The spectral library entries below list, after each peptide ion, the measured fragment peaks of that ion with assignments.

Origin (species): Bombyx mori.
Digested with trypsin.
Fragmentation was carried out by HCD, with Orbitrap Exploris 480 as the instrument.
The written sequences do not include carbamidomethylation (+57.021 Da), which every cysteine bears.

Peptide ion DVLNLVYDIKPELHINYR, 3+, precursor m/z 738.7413
159.093 13
169.135 14
175.120 7 y1
183.114 4
185.166 5 internal VL-CO
186.088 4
187.109 73 a2
197.130 8
200.141 15 internal LN-CO
201.125 7
211.109 4
213.161 6 internal VL
215.104 43 b2
228.136 37 internal LN
242.188 8 internal IK
243.110 9
279.100 8 internal YD
284.163 4
327.205 11 internal VLN
328.188 11 b3
341.148 4
341.221 11 internal LNL
361.246 6
378.168 21 internal VYD
395.266 6
397.201 4
406.174 7
442.232 13 b4
452.224 5 y3
479.306 8
480.287 4
491.256 7 internal LVYD
519.259 7
521.280 12 y8++
555.321 9 b5
561.363 7
565.316 8 y4
579.357 4
585.330 10 y9++
614.261 6
641.870 7 y10++
660.435 5
699.379 5 y11++
702.371 10 y5
727.351 4
743.305 5
761.482 24
780.917 13 y12++
815.464 7 y6
830.450 8 y13++
856.391 12
860.560 10
887.495 4
927.434 11
944.017 5 y15++
944.509 11 y7
957.605 35
998.466 9
1041.555 100 y8
1112.516 12
1169.648 16 y9
1282.737 4 y10
1397.761 6 y11
1560.839 7 y12
Posterior probability: 0.99

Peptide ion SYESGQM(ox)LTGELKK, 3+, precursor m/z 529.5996
158.094 3 internal GQ-CO
160.077 3
169.135 9
171.078 3
173.130 2
175.120 15
178.088 9
181.062 2
185.165 2
186.089 6 internal GQ
189.088 4
197.130 4
199.073 3
199.146 3
201.125 3
215.115 6
223.109 100 a2
227.141 2
232.142 2
235.108 5
242.152 5
242.188 4 internal LK
251.104 11 b2
255.111 2 internal SGQ-H2O
265.121 3 internal YE-CO
271.178 5
273.121 7 internal SGQ
275.210 8 y2
276.169 3
288.119 3 internal TGE
293.114 2 internal YE
328.201 4
329.203 7 y6-H2O++
377.198 2
380.148 2 b3
384.154 5
388.294 5 y3
401.206 3 internal LTGE
420.158 2 internal SGQM(ox)
422.234 6
467.187 2
511.317 2
512.324 4
518.295 4
560.809 2 y10++
572.326 4 y11-CH4SO++
574.360 10 y5
590.288 2
604.331 4 y11++
604.824 2
627.844 4
631.363 5
647.340 11
659.843 3 y12-H2O++
668.851 2 y12++
675.410 16 y6
718.360 2
746.414 5
788.493 11 y7
824.407 2
831.439 2
843.462 6
871.533 6 y8-CH4SO
935.528 6 y8
Posterior probability: 0.99

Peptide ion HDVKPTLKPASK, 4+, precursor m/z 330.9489
141.067 15
141.103 2
147.114 100 y1
152.035 20
158.093 6
169.062 50
169.098 3
171.114 5
173.130 37
175.120 10
176.990 3
181.098 3
185.166 17
186.089 40
187.146 4
199.108 4
201.125 34
201.622 8 y4++
213.162 5
227.067 3
228.172 8
229.120 37
234.146 11 y2
242.188 3
246.183 64
253.095 26 b2
256.131 3 internal PAS
258.146 3
267.062 5
274.138 3
284.089 10
292.676 8
293.673 2
301.116 17
304.163 4
305.186 5 y3
312.156 5
312.842 3
313.165 32
321.679 7
328.189 4
334.152 9 b3-H2O
340.151 5
352.160 11 b3
359.267 12
369.182 8
380.148 8
387.200 3
402.237 16 y4
442.246 3
446.239 8
447.242 14
449.243 4
457.271 3
460.254 31
468.247 4
474.295 64
530.331 2 y5
546.310 4
547.299 2
548.307 3
559.322 3
585.328 49
744.464 3 y7
Posterior probability: 0.99

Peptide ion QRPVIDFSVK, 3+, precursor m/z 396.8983
129.103 37 y1-H2O
130.087 31 y1-NH3
136.076 7
146.097 7
147.114 54 y1
159.114 11
169.134 12 internal PV-CO
175.120 9
185.166 6
191.615 4 b3++
197.131 5 internal PV
201.125 3 internal ID-CO
207.115 4 internal FS-CO
217.098 5 internal FS-H2O
217.135 14
218.146 12
218.638 25
223.110 4
223.157 16
227.152 21
229.119 7 internal ID
235.109 27 internal FS
240.148 5
245.132 3
246.183 24 y2
251.152 33
260.199 7
263.104 18 internal DF
267.159 4 b2-H2O
268.142 36 b2-NH3
275.180 5
285.169 25 b2
316.169 4
322.191 4
332.126 26 internal DFS-H2O
333.136 6
333.215 28 y3
346.199 5 b6-H2O++
350.137 19 internal DFS
364.212 4 b3-H2O
365.195 9 b3-NH3
382.223 6 b3
431.195 7
432.262 3
436.272 27
453.296 48 a4
463.290 5
464.265 41 b4-NH3
480.285 29 y4
481.291 100 b4
547.324 14
549.350 5
566.386 4
577.352 6 b5-NH3
579.329 12
594.380 4 b5
595.311 52 y5
691.399 3 b6-H2O
692.378 18 b6-NH3
708.399 12 y6
709.403 13 b6
908.479 4
926.488 6 b8-NH3
997.557 4
Posterior probability: 0.99

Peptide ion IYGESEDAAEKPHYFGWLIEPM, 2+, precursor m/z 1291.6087
181.098 5
209.094 12
235.121 6 internal PH
242.152 10
247.113 100 y2
249.161 36 a2
274.105 5 internal GES
277.157 18 b2
332.111 5 internal SED
334.178 12 b3
350.137 9 internal YGE
357.193 6 internal GWL
358.146 7 y3-H2O
376.155 5 y3
435.227 6 a4
463.222 8 b4
760.352 5
788.356 7 internal PHYFGW
794.325 8 b7
865.363 6 b8
897.911 6 b16++
901.442 11
909.423 5
916.456 5
936.401 6 b9
976.951 14
990.950 14 b17++
1014.525 8
1029.537 7
1030.514 5
1033.494 6
1047.495 16 b18++
1048.481 9
1065.443 7 b10
1104.539 6
1116.534 5
1142.626 5
1143.577 14
1158.583 5
1159.576 5
1168.558 5 b20++
1229.620 6
1247.602 4
1271.666 11
1300.666 5
1342.703 4
1389.677 5 y11
1400.704 7
1415.694 5
1427.657 6 b13
1471.748 7
1518.697 6
1542.779 6
1590.719 5 b14
1657.819 6
1658.802 5
1737.799 5 b15
1739.878 5
1873.890 4
1980.894 5 b17
2094.037 7
2094.984 8
2207.069 6 b19
2336.104 9 b20
Posterior probability: 0.99